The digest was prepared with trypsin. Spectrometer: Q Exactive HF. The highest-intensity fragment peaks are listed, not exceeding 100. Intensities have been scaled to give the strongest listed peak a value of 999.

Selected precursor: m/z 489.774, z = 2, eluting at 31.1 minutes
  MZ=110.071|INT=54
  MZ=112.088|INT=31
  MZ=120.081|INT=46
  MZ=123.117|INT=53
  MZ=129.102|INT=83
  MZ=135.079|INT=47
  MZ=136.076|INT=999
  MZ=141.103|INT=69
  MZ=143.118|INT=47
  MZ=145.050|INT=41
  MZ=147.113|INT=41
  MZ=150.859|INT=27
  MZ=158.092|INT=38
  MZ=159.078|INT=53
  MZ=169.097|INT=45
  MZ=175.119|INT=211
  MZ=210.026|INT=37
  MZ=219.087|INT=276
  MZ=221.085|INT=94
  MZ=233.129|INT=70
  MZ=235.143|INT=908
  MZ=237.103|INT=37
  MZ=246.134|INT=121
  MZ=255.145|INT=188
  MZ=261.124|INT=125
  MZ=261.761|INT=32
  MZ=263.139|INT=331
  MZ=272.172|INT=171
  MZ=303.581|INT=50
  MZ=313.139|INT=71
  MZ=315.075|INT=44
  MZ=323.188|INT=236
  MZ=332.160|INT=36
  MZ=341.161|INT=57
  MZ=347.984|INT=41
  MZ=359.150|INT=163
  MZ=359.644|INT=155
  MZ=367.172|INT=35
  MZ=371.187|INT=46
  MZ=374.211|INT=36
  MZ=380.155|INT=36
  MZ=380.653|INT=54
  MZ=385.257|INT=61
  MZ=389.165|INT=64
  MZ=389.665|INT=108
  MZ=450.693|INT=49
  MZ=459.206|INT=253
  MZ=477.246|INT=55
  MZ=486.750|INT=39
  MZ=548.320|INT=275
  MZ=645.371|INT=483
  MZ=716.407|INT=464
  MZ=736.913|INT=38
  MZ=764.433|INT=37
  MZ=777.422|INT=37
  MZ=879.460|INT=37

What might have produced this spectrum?
1. YVAPYLPR (0.99)

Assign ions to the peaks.
mz,ion
112.088,imm. R-NH3
136.076,imm. Y
141.103,internal AP-CO
158.092,y1-NH3
169.097,internal AP
175.119,y1
233.129,internal PY-CO
235.143,a2
255.145,y2-NH3
261.124,internal PY
263.139,b2
272.172,y2
323.188,y5 2+
332.160,internal APY
385.257,y3
548.320,y4
645.371,y5
716.407,y6

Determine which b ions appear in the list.
b2.

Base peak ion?
The peak at m/z 136.076 is imm. Y: the immonium ion of tyrosine.

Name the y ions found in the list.
y1, y2, y3, y4, y5 and y6.

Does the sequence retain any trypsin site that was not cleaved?
No.